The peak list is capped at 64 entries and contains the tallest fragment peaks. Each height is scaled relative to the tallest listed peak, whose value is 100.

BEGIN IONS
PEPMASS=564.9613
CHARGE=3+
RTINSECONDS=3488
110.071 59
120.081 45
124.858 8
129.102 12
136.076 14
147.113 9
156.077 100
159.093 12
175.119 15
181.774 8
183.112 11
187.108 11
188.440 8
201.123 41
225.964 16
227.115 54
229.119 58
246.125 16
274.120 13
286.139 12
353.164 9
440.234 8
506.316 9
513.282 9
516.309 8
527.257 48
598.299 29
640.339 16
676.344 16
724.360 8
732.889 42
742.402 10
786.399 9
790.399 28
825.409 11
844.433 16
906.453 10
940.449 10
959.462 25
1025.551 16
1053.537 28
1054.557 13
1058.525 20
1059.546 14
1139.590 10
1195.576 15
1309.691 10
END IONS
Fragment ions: 156.077 y1+, 227.115 y2+, 527.257 y5+, 640.339 y6+, 844.433 y8+, 959.462 y9+, 1058.525 y10+, 1195.576 y11+, 598.299 y11++, 676.344 y13++, 732.889 y14++, 790.399 y15++, 229.119 b2+, 1053.537 b10+, 724.360 y14-NH3++, 201.123 a2+, 286.139 internal-DLG, 110.071 immonium H, 120.081 immonium F
ID: IDLGVHVDGFISNVAH
Reliability: 0.99
Modifications: none | Molecular formula: C76H117N21O23 | Bonds covered: 11 of 15 | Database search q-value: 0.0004 | Neutral mass: 1691.862 Da | Stretches of unproven order: G4-V5, G9-F10, S12-V14

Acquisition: Derived from Scophthalmus maximus. Conditions of this sample: material: liver lipid droplets; time: 48 hours post-injection; treatment: PBS injection (control). The digestion used trypsin. The mass spectrometer used was Q Exactive HF, with HCD as the fragmentation method.